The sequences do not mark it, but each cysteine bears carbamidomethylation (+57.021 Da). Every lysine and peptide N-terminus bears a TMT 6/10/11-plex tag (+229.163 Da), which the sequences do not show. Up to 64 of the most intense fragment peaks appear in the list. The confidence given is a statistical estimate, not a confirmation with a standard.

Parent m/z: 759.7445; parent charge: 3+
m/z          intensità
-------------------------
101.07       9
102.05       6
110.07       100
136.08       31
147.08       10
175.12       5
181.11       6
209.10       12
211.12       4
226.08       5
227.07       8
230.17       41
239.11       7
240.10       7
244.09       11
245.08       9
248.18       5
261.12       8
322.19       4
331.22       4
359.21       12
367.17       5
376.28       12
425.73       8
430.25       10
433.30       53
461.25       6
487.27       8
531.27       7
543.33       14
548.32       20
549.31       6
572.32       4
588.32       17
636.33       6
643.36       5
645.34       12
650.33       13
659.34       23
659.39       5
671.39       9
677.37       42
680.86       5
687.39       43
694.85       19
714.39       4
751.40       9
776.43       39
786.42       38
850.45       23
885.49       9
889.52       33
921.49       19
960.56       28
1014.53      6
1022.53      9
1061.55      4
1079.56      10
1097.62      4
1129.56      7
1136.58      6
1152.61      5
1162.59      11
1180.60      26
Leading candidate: EGATVYATGTHALVEDGK
Reliability: 99%
Calculated mass: 2276.2054 Da; Explained intensity: 77%; Bonds covered: 16 of 17; From protein: Pyrroline-5-carboxylate reductase 2 (Pycr2, Q6AY23); Position in protein: 130-147; Residues whose order the peaks leave open: G2-A3
Peak annotations: 102.05 [E immonium] | 110.07 [H immonium] | 136.08 [Y immonium] | 181.11 [int HA-CO] | 209.10 [int HA] | 211.12 [int TH-CO] | 227.07 [int ED-H2O] | 230.17 [tag ion] | 239.11 [int TH] | 245.08 [int ED] | 322.19 [int HAL] | 331.22 [a1] | 359.21 [b1] | 367.17 [int GTHA] | 376.28 [y1] | 433.30 [y2] | 487.27 [b3] | 548.32 [y3] | 549.31 [y8++] | 588.32 [b4] | 650.33 [b11-H2O++] | 659.34 [b11++] | 659.39 [a5] | 677.37 [y4] | 687.39 [b5] | 694.85 [b12++] | 714.39 [y12++] | 751.40 [b13++] | 776.43 [y5] | 850.45 [b6] | 889.52 [y6] | 921.49 [b7] | 960.56 [y7] | 1022.53 [b8] | 1061.55 [b9-H2O] | 1079.56 [b9] | 1097.62 [y8] | 1152.61 [a10] | 1162.59 [b10-H2O] | 1180.60 [b10]

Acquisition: The biological material was derived from Rattus norvegicus. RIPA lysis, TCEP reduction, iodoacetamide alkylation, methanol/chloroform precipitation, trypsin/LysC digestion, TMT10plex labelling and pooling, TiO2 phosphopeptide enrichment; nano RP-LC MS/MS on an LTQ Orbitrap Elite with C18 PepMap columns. Enzyme used for proteolysis: trypsin. Acquired on LTQ Orbitrap Elite.